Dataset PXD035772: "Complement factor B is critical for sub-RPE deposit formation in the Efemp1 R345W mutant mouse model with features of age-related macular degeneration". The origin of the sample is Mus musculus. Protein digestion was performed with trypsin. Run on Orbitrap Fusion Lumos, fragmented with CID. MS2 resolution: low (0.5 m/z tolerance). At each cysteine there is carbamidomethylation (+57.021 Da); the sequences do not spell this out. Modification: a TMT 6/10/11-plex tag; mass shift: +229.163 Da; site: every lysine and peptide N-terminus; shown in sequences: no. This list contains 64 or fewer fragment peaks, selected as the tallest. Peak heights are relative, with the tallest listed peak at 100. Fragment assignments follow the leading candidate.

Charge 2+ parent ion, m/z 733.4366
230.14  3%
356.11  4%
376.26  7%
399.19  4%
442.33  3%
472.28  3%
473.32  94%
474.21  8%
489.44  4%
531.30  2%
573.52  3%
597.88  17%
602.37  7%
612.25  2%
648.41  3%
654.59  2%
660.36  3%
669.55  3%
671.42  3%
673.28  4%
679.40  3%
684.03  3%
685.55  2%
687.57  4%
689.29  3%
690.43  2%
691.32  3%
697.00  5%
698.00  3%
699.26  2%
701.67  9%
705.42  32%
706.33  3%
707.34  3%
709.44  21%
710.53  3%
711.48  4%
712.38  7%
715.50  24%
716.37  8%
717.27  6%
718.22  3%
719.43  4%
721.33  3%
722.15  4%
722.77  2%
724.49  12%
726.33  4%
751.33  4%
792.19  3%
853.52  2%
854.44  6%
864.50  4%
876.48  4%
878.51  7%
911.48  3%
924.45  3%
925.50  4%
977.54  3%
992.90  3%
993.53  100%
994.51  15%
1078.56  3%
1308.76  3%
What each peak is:
993.53: b7
473.32: y2
715.50: b5
994.51: b7 iso1
724.49: prec-18^2+
474.21: y2 iso1
716.37: b5 iso1
602.37: b4
878.51: b6
376.26: y1
864.50: y5
751.33: y4
977.54: y6
1078.56: y7
What it could be:
1. SATIIYDPK [very strong]
Intensity explained: 56%
Cleavages seen: 7 of 8
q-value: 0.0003